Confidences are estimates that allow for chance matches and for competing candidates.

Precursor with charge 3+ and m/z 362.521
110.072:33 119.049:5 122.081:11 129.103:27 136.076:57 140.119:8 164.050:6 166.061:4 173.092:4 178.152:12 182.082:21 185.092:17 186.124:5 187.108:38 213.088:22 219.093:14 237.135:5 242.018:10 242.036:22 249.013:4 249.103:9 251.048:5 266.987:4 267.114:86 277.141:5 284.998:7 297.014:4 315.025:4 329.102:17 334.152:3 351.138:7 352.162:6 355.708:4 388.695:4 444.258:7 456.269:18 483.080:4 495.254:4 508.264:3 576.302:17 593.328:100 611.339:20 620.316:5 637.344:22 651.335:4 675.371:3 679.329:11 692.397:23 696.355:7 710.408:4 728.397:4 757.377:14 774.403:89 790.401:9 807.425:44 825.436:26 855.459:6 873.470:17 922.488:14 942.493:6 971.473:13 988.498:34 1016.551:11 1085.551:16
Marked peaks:
- 182.082: y1+
- 637.344: y5+
- 774.403: y6+
- 873.470: y7+
- 988.498: y8+
- 213.088: b2+
- 388.695: b7++
- 620.316: y5-NH3+
- 757.377: y6-NH3+
- 971.473: y8-NH3+
- 185.092: a2+
- 1085.551: precursor+
- 352.162: internal DVH
- 456.269: internal RNGK
- 508.264: internal DVHR
- 110.072: imm. H
- 136.076: imm. Y
Peptide call: PDVHRNGKY (99%)
Modified residues: none | Elemental formula: C47H72N16O14 | Calculated mass: 1084.5414 Da | Explained intensity: 37% | Order taken from the database: R5-G7

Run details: Sample from Homo sapiens. Recorded for this sample: strain: HCT116; material: colon cancer cells. Which protease was used? None; the peptides were measured undigested. Note that the instrument was Orbitrap Fusion Lumos.